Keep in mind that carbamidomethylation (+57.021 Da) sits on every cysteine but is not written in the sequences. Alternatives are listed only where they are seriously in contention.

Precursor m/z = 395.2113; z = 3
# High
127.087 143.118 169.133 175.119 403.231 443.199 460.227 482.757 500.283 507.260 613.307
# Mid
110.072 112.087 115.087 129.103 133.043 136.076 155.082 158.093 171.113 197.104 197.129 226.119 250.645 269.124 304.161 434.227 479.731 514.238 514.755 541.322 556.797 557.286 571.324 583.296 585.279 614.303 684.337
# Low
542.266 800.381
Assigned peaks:
175.119 y1
304.161 y2
403.231 y3
500.283 y4
250.645 y4 2+
571.324 y5
800.381 y7
507.260 y9 2+
556.797 y10 2+
171.113 b2
613.307 b6
684.337 b7
158.093 y1-NH3
143.118 a2
169.133 PV-CO internal
197.129 PV internal
443.199 GRND internal
112.087 R-NH3 immonium
Candidate sequences:
#1 AVGRNDAPVER - firm, 99%
Elemental formula: C48H82N18O17; Monoisotopic mass: 1182.6105 Da; Bonds covered: 8 of 10; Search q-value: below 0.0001; Protein's organism: Neurospora crassa; Observed mass: 1182.612 Da

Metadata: The sample originates from Neurospora crassa. Conditions of this sample: strain: FGSC 2489; genotype: wild type; medium: Vogel's salts, pre-grown on 2% sucrose; treatment: D-galacturonic acid + L-rhamnose; dose: 1 mM each; time: 2 minute. enzyme=trypsin. The data come from Q Exactive.